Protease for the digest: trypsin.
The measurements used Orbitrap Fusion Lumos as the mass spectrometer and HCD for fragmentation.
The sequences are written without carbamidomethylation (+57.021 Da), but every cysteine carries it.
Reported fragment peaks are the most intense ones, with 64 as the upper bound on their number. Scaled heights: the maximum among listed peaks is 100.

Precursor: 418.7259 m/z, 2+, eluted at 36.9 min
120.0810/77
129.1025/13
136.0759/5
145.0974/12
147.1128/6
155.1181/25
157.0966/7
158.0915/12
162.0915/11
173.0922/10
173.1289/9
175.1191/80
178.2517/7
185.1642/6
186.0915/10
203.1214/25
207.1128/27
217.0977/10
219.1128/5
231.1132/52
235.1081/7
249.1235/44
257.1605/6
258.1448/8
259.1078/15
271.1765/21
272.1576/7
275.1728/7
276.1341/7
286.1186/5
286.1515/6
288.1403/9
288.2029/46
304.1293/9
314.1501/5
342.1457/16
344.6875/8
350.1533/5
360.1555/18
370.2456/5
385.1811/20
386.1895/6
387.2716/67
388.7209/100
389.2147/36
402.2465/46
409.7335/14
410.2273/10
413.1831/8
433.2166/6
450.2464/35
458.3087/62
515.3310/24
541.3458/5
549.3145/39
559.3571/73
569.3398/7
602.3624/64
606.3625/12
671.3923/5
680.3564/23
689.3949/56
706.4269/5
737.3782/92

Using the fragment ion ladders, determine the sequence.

The precursor sits at m/z 418.7259 with charge 2+, so the neutral mass is 835.437 Da.

y ladder, starting at 19.018 for water plus a proton, read from the C-terminus:
y1 175.1191: +156.1013 = R
y3 450.2464: +275.1273 = maybe F + Q, or K + M(+15.99); order not shown
y4 549.3145: +99.0681 = V
y5 680.3564: +131.0419 = M
y6 737.3782: +57.0218 = G
Gap between the last y ion and the whole peptide (MH+): 99.07 = V

b ions in order from the N-terminus, measured from a proton (1.007):
b? 157.0966: +156.0893 = maybe R, or G + V; order not shown
b? 288.1403: +131.0437 = M

Partial sequence: VGMV[275.1273]R.

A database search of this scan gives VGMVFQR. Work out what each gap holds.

FQ weighs 275.127, for the gap of 275.1273.
Peptide mass: 835.437 Da (calculated).

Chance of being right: 0.98
Fragment ions: 120.0810 = immonium F, 129.1025 = a2, 157.0966 = b2, 158.0915 = y1-NH3, 175.1191 = y1, 286.1515 = y2-NH3, 288.1403 = b3, 433.2166 = y3-NH3, 450.2464 = y3, 549.3145 = y4, 680.3564 = y5, 737.3782 = y6